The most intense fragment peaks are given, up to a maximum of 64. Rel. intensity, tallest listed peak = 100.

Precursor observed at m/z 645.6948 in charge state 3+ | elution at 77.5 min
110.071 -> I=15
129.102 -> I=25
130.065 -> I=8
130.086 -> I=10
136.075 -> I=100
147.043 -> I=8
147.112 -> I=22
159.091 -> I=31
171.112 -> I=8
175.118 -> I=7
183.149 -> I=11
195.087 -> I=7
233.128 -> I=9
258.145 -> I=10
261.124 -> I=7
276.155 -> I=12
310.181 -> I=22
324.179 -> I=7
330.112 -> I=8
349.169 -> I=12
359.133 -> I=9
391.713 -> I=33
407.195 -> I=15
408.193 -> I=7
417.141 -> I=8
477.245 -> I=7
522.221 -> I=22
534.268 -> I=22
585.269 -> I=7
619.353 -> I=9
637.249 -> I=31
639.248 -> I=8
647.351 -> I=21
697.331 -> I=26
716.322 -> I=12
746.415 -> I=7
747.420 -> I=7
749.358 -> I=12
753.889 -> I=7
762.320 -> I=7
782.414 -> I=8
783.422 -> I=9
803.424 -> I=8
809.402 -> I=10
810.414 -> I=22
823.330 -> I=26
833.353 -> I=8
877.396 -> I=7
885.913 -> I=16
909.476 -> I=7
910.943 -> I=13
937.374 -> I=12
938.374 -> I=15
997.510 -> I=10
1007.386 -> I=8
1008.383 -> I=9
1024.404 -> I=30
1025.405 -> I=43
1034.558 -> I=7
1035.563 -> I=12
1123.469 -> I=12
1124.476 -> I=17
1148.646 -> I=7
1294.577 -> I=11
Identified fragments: [(147.112, "y1 +K"), (803.424, "y8"), (997.510, "y10 +GH"), (129.102, "y1-18"), (130.086, "y1-17"), (110.071, "imm. H")]
Proposed sequence: KLELQNLVGHAVSDANVK
Match probability: 60%
Also possible: something unlisted [40%]
Probably co-isolated: YPIEHGIVSNWDDMEK, charge 3, m/z 644.96; its peaks: b2 261.124, y2 276.155, y3 407.195, y4 522.221, y5 637.249, b6 697.331, b7 810.414, y6 823.330, y7 937.374, y8 1024.404, y9 1123.469

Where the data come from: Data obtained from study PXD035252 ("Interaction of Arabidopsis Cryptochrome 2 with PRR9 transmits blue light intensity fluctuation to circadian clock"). The specimen is from Arabidopsis thaliana. Two-week-old PRR9:PRR9-GFP seedlings, 5 h blue light; GFP-Trap immunoprecipitation, on-bead trypsin digestion; 20 cm EASY-Spray C18 nanoLC, 75 min gradient; Orbitrap Fusion Lumos DDA with HCD; Proteome Discoverer 2.4 with phosphorylation as variable modification. The sample: genotype: PRR9:PRR9-GFP transgenic; material: seedlings; treatment: blue light 40 µmol m-2 s-1; time: 5 h blue light from ZT0 (ZT5); medium: MS medium with 3% sucrose; extract: GFP-Trap immunoprecipitation of PRR9-GFP, on-bead trypsin digest. Proteins were subjected to digestion with trypsin. The mass spectrometer used was Orbitrap Fusion Lumos, with HCD as the fragmentation method.